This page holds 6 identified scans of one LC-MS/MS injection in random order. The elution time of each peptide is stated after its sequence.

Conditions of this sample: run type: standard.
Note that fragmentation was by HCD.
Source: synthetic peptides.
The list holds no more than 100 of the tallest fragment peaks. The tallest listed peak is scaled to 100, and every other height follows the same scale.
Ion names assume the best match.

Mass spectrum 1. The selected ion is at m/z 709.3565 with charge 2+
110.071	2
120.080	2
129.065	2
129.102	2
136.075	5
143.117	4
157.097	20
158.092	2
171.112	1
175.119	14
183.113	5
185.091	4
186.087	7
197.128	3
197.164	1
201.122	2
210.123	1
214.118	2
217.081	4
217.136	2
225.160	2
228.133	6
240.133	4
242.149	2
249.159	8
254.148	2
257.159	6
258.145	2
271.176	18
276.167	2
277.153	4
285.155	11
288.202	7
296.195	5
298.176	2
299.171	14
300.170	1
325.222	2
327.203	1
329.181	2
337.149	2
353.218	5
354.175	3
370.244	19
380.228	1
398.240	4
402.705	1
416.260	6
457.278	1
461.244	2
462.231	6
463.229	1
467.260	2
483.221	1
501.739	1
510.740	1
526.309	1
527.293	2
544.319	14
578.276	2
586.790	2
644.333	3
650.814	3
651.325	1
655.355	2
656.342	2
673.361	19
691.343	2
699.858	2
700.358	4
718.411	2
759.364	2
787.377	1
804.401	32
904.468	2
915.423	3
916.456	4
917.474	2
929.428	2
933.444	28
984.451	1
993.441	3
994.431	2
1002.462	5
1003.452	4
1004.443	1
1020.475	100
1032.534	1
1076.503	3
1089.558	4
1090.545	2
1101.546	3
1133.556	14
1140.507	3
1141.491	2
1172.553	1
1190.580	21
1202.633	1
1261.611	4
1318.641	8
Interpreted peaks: 175.119: y1 +R | 288.202: y2 +I | 416.260: y3 +Q | 544.319: y4 +Q | 673.361: y5 +E | 804.401: y6 +M | 402.705: y6++ | 933.444: y7 +E | 1020.475: y8 +S | 510.740: y8++ | 1133.556: y9 +L | 1190.580: y10 +G | 1261.611: y11 +A | 1318.641: y12 +G | 157.097: b2 +VG | 228.133: b3 +A | 285.155: b4 +G | 398.240: b5 +L | 1002.462: b10 | 158.092: y1-NH3 | 271.176: y2-NH3 | 526.309: y4-H2O | 527.293: y4-NH3 | 655.355: y5-H2O | 787.377: y6-NH3 | 1003.452: y8-NH3 | 501.739: y8-H2O++ | 586.790: y10-H2O++ | 650.814: y12-H2O++ | 210.123: b3-H2O | 380.228: b5-H2O | 467.260: b6-H2O | 984.451: b10-H2O | 129.102: a2 | 257.159: a4 | 370.244: a5 | 700.358: precursor-H2O++ | 129.065: int(GA) | 143.117: int(GL-CO) | 171.112: int(GL) | 183.113: int(LS-H2O) | 186.087: int(GAG) | 201.122: int(LS) | 217.081: int(SE) | 240.133: int(GLS-H2O) | 242.149: int(QI) | 258.145: int(GLS) | 299.171: int(GAGL) | 329.181: int(AGLS)
Leading candidate: VGAGLSEMEQQIR
Confidence in the match: 99%
RT: 37.0 min

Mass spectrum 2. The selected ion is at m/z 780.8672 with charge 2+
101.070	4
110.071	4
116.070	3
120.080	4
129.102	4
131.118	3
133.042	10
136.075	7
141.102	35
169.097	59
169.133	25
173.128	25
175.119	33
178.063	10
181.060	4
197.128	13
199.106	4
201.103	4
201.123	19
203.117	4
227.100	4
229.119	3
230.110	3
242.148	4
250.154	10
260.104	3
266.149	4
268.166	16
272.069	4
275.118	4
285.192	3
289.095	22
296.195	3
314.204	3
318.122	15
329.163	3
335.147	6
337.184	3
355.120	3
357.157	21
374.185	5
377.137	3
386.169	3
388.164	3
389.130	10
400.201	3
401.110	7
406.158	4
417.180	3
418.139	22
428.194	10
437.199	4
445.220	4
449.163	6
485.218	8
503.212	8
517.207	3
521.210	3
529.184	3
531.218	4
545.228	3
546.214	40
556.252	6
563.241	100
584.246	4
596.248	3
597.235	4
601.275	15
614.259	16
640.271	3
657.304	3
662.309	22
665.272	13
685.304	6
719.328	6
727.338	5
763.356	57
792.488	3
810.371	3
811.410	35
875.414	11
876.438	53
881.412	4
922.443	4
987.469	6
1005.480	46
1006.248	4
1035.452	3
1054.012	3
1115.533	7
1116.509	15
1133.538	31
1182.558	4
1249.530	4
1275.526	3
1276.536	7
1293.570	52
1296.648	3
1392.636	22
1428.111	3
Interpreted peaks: 175.119: y1 +R | 335.147: y2 +C[+57.0215] | 563.241: y4 +PM | 662.309: y5 +V | 763.356: y6 +T | 876.438: y7 +I | 1005.480: y8 +E | 1133.538: y9 +Q | 1293.570: y10 +C[+57.0215] | 1392.636: y11 +V | 169.097: b2 +AP | 268.166: b3 +V | 428.194: b4 +C[+57.0215] | 556.252: b5 +Q | 318.122: y2-NH3 | 449.163: y3-NH3 | 545.228: y4-H2O | 546.214: y4-NH3 | 987.469: y8-H2O | 1115.533: y9-H2O | 1116.509: y9-NH3 | 1276.536: y10-NH3 | 250.154: b3-H2O | 881.412: b8-H2O | 141.102: a2 | 400.201: a4 | 169.133: int(PV-CO) | 173.128: int(TV-CO) | 197.128: int(PV) | 201.123: int(TV) | 260.104: int(VC[+57.0215]) | 289.095: int(C[+57.0215]Q) | 296.195: int(ITV-H2O) | 314.204: int(ITV) | 357.157: int(PVC[+57.0215]) | 388.164: int(VC[+57.0215]Q) | 389.130: int(PMC[+57.0215]) | 418.139: int(C[+57.0215]QE) | 485.218: int(PVC[+57.0215]Q) | 517.207: int(VC[+57.0215]QE) | 531.218: int(C[+57.0215]QEI) | 614.259: int(PVC[+57.0215]QE) | 727.338: int(PVC[+57.0215]QEI) | 101.070: immonium Q | 133.042: immonium C(cam)
Leading candidate: APVC[+57.0215]QEITVPMC[+57.0215]R
Confidence in the match: 99%
RT: 36.1 min

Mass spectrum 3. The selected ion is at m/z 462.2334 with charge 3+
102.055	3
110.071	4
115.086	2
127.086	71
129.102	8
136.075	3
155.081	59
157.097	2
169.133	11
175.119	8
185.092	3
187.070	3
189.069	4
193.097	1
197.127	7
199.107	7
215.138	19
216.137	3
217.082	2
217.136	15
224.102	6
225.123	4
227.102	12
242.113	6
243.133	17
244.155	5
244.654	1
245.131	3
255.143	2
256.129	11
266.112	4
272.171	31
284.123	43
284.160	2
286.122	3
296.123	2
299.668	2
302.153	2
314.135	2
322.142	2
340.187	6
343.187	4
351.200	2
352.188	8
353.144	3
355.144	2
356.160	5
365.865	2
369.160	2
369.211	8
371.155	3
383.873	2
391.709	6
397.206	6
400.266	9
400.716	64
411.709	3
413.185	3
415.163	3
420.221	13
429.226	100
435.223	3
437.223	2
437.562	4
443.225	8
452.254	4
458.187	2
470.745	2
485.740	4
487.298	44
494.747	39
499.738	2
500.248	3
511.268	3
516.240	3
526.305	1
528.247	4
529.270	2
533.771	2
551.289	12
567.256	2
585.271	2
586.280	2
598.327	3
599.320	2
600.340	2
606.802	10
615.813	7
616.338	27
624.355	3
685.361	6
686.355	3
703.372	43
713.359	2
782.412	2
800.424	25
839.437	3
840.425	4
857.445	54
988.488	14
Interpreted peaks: 175.119: y1 +R | 272.171: y2 +P | 400.266: y3 +K | 487.298: y4 +S | 244.155: y4++ | 616.338: y5 +E | 703.372: y6 +S | 352.188: y6++ | 800.424: y7 +P | 400.716: y7++ | 857.445: y8 +G | 429.226: y8++ | 988.488: y9 +M | 494.747: y9++ | 551.289: y10++ +L | 615.813: y11++ +E | 443.225: y12+++ +P | 155.081: b2 +GP | 284.123: b3 +E | 397.206: b4 +L | 528.247: b5 +M | 585.271: b6 +G | 255.143: y2-NH3 | 598.327: y5-H2O | 599.320: y5-NH3 | 299.668: y5-H2O++ | 685.361: y6-H2O | 343.187: y6-H2O++ | 782.412: y7-H2O | 391.709: y7-H2O++ | 839.437: y8-H2O | 840.425: y8-NH3 | 420.221: y8-H2O++ | 485.740: y9-H2O++ | 606.802: y11-H2O++ | 266.112: b3-H2O | 567.256: b6-H2O | 127.086: a2 | 256.129: a3 | 369.211: a4 | 157.097: int(PS-CO) | 185.092: int(PS) | 189.069: int(MG) | 199.107: int(PE-CO) | 215.138: int(EL-CO) | 217.082: int(SE) | 217.136: int(LM-CO) | 224.102: int(GPS-H2O) | 225.123: int(EL-H2O) | 227.102: int(PE) | 242.113: int(GPS) | 243.133: int(EL) | 245.131: int(LM) | 286.122: int(MGP) | 296.123: int(PSE-H2O) | 302.153: int(LMG) | 314.135: int(PSE) | 340.187: int(PEL) | 371.155: int(GPSE) | 102.055: immonium E
Leading candidate: GPELMGPSESKPR
Confidence in the match: 99%
RT: 23.0 min

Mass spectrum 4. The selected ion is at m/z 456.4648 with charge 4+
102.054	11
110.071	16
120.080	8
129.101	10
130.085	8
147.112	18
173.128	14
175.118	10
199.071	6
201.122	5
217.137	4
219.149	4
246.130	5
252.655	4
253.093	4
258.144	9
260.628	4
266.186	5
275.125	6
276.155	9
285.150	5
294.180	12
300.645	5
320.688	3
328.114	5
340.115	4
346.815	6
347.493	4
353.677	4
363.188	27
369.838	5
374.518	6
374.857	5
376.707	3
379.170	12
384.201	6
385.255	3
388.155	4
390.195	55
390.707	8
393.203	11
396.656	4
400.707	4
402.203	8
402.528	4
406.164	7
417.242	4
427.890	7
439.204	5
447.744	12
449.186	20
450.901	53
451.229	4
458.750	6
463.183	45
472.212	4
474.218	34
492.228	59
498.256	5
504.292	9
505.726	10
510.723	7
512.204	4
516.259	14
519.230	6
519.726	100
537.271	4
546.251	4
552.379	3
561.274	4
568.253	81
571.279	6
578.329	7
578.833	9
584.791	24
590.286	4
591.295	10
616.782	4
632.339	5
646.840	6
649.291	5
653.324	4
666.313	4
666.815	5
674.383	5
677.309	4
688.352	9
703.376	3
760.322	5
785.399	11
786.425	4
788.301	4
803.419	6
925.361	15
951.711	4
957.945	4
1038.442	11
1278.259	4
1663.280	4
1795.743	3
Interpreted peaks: 147.112: y1 +K | 276.155: y2 +E | 363.188: y3 +S | 492.228: y4 +E | 591.295: y5 +V | 688.352: y6 +P | 785.399: y7 +P | 393.203: y7++ | 384.201: b3 +VFH | 788.301: b6 +EDC[+57.0215] | 925.361: b7 +H | 463.183: b7++ | 1038.442: b8 +I | 519.726: b8++ | 346.815: b8+++ | 568.253: b9++ +P | 379.170: b9+++ | 616.782: b10++ +P | 666.313: b11++ +V | 129.101: y1-H2O | 130.085: y1-NH3 | 258.144: y2-H2O | 474.218: y4-H2O | 510.723: b8-H2O++ | 219.149: a2 | 294.180: int(PPV) | 102.054: immonium E | 110.071: immonium H | 120.080: immonium F | 666.815: b11++ iso1
Leading candidate: VFHEDC[+57.0215]HIPPVESEK
Confidence in the match: 99%
RT: 26.6 min

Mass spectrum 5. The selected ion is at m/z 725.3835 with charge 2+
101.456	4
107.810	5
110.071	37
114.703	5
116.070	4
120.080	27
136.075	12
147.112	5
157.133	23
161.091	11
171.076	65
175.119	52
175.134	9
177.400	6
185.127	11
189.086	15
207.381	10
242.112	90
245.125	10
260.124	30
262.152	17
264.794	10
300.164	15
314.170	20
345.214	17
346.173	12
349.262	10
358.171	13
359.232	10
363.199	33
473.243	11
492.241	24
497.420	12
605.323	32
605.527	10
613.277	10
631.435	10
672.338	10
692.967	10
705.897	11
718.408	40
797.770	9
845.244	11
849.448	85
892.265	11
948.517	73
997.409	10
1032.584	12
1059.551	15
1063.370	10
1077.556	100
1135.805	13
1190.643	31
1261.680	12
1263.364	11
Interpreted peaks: 175.119: y1 +R | 262.152: y2 +S | 363.199: y3 +T | 492.241: y4 +E | 605.323: y5 +L | 718.408: y6 +L | 849.448: y7 +M | 948.517: y8 +V | 1077.556: y9 +E | 1190.643: y10 +I | 1261.680: y11 +A | 189.086: b2 +TS | 260.124: b3 +A | 245.125: y2-NH3 | 346.173: y3-NH3 | 1059.551: y9-H2O | 171.076: b2-H2O | 242.112: b3-H2O | 161.091: a2 | 157.133: int(AI-CO) | 185.127: int(AI) | 314.170: int(AIE) | 473.243: int(IEVM)
Leading candidate: TSAIEVMLLETSR
Confidence in the match: 99%
RT: 52.2 min

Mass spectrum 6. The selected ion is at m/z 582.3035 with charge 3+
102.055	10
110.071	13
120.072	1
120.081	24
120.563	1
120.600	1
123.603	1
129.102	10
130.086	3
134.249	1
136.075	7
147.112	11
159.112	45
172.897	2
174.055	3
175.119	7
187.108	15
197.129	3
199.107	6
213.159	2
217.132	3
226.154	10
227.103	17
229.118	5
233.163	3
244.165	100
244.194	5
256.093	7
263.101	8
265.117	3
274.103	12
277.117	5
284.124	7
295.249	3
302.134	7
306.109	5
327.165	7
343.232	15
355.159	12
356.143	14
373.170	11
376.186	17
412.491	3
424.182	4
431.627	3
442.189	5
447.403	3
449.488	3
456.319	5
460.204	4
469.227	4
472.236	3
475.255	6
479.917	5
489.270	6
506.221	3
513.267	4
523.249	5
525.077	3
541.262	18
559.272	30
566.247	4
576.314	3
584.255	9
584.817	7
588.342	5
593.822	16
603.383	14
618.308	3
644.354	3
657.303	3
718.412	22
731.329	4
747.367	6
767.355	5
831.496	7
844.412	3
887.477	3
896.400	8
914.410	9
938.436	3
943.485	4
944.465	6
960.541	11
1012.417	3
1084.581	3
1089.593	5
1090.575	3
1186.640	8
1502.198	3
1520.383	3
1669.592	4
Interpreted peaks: 147.112: y1 +K | 244.165: y2 +P | 343.232: y3 +V | 456.319: y4 +L | 603.383: y5 +F | 718.412: y6 +D | 831.496: y7 +L | 960.541: y8 +E | 1089.593: y9 +E | 1186.640: y10 +P | 593.822: y10++ | 187.108: b2 +SV | 460.204: b5 +ASD | 559.272: b6 +V | 914.410: b9 +PEE | 129.102: y1-H2O | 130.086: y1-NH3 | 226.154: y2-H2O | 584.817: y10-H2O++ | 327.165: b4-H2O | 442.189: b5-H2O | 541.262: b6-H2O | 767.355: b8-H2O | 896.400: b9-H2O | 159.112: a2 | 197.129: int(VP) | 199.107: int(PE-CO) | 213.159: int(LV) | 227.103: int(PE) | 229.118: int(LD) | 256.093: int(ASD-H2O) | 263.101: int(DF) | 274.103: int(ASD) | 284.124: int(SDV-H2O) | 302.134: int(SDV) | 356.143: int(PEE) | 373.170: int(VASD) | 376.186: int(LDF) | 469.227: int(PEEL) | 475.255: int(DFLV) | 489.270: int(LDFL) | 584.255: int(PEELD) | 731.329: int(PEELDF) | 102.055: immonium E | 120.081: immonium F
Leading candidate: SVASDVPEELDFLVPK
Confidence in the match: 99%
RT: 50.6 min